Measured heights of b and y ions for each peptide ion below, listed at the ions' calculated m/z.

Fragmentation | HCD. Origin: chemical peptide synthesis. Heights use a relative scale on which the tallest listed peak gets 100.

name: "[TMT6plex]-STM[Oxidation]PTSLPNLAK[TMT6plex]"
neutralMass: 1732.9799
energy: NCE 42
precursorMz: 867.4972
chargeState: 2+
mz_values: [317.202, 376.276, 418.250, 447.313, 560.397, 565.285, 674.440, 763.386, 771.493, 850.418, 884.577, 963.502, 971.609, 1072.656, 1169.709]
intensity_values: [68.02, 98.00, 98.00, 60.01, 24.00, 15.00, 9.00, 3.00, 100.00, 6.00, 9.00, 2.00, 8.00, 2.00, 7.00]
ion: ["b1", "y1", "b2", "y2", "y3", "b3", "y4", "b5", "y5", "b6", "y6", "b7", "y7", "y8", "y9"]

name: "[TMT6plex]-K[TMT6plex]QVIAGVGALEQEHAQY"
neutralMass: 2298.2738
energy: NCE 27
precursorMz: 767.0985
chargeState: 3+
mz_values: [182.081, 294.218, 310.140, 358.247, 381.177, 407.781, 464.323, 499.842, 518.236, 528.352, 577.887, 606.397, 641.916, 647.278, 698.458, 715.487, 762.979, 775.337, 814.555, 827.009, 891.530, 904.380, 927.639, 960.059, 995.578, 998.676, 1017.464, 1088.501, 1145.522, 1154.766, 1301.612, 1372.649, 1485.733]
intensity_values: [5.88, 5.88, 11.76, 11.76, 5.88, 52.94, 64.68, 58.79, 35.28, 50.00, 73.51, 41.17, 85.28, 11.76, 58.79, 2.94, 79.40, 8.82, 2.94, 41.17, 100.00, 8.82, 5.88, 11.76, 5.88, 2.94, 5.88, 2.94, 14.70, 2.94, 8.82, 5.88, 2.94]
ion: ["y1", "b1²⁺", "y2", "b2²⁺", "y3", "b3²⁺", "b4²⁺", "b5²⁺", "y4", "b6²⁺", "b7²⁺", "b8²⁺", "b9²⁺", "y5", "b10²⁺", "b2", "b11²⁺", "y6", "b3", "b12²⁺", "b13²⁺", "y7", "b4", "b14²⁺", "b15²⁺", "b5", "y8", "y9", "y10", "b7", "y12", "y13", "y14"]

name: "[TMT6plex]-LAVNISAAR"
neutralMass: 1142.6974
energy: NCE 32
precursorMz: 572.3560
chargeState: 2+
mz_values: [175.119, 246.156, 317.193, 343.254, 404.225, 414.291, 513.360, 517.309, 627.403, 631.352, 730.421, 740.487, 801.458, 827.519, 898.556, 969.593]
intensity_values: [100.00, 6.00, 8.00, 71.00, 12.00, 43.99, 43.99, 11.00, 83.98, 30.00, 34.01, 36.01, 99.02, 34.01, 33.01, 37.01]
ion: ["y1", "y2", "y3", "b1", "y4", "b2", "b3", "y5", "b4", "y6", "y7", "b5", "y8", "b6", "b7", "b8"]

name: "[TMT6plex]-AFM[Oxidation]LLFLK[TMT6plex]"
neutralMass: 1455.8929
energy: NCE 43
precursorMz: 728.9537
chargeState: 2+
mz_values: [301.207, 376.276, 448.276, 489.360, 595.311, 636.428, 708.395, 749.512, 821.479, 862.596, 968.548, 1081.632]
intensity_values: [100.00, 87.99, 66.02, 50.98, 18.01, 60.01, 12.00, 30.00, 8.00, 16.00, 3.00, 2.00]
ion: ["b1", "y1", "b2", "y2", "b3", "y3", "b4", "y4", "b5", "y5", "b6", "b7"]

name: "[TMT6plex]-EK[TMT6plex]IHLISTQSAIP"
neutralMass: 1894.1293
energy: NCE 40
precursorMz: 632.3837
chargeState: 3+
mz_values: [116.071, 229.155, 359.213, 415.281, 483.810, 540.352, 596.895, 640.411, 690.934, 716.471, 754.964, 798.480, 829.555, 833.998, 966.614, 1079.698]
intensity_values: [60.99, 5.00, 3.00, 8.00, 93.99, 100.00, 74.02, 22.00, 13.00, 6.00, 15.00, 9.00, 5.00, 4.00, 6.00, 3.00]
ion: ["y1", "y2", "b1", "b3²⁺", "b4²⁺", "b5²⁺", "b6²⁺", "b7²⁺", "b8²⁺", "b2", "b9²⁺", "b10²⁺", "b3", "b11²⁺", "b4", "b5"]

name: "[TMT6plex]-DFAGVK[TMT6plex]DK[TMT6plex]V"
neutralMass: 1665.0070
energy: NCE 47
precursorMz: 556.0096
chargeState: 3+
mz_values: [345.197, 474.318, 475.344, 492.266, 538.829, 552.363, 563.303, 587.882, 590.371, 596.342, 620.324, 661.416, 719.393, 947.629]
intensity_values: [100.00, 3.00, 70.02, 37.99, 4.00, 8.00, 28.00, 4.00, 17.00, 17.00, 49.00, 6.00, 22.00, 6.00]
ion: ["b1", "y4²⁺", "y2", "b2", "b6²⁺", "y6²⁺", "b3", "y7²⁺", "y3", "b7²⁺", "b4", "y8²⁺", "b5", "y4"]

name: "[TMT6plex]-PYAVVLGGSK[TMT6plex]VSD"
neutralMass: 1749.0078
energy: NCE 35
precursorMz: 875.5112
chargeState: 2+
mz_values: [327.223, 490.286, 561.323, 660.392, 677.403, 715.942, 759.460, 764.435, 765.476, 808.992, 821.457, 872.544, 878.478, 929.566, 986.587, 991.562, 1073.619, 1090.631, 1189.699, 1260.736, 1423.799]
intensity_values: [3.00, 50.00, 100.00, 97.02, 25.00, 40.99, 75.98, 11.00, 35.01, 22.00, 18.99, 39.99, 68.02, 13.00, 8.00, 50.98, 7.00, 49.00, 23.00, 14.00, 7.00]
ion: ["b1", "b2", "b3", "b4", "y4", "b10²⁺", "b5", "y5", "b11²⁺", "b12²⁺", "y6", "b6", "y7", "b7", "b8", "y8", "b9", "y9", "y10", "y11", "y12"]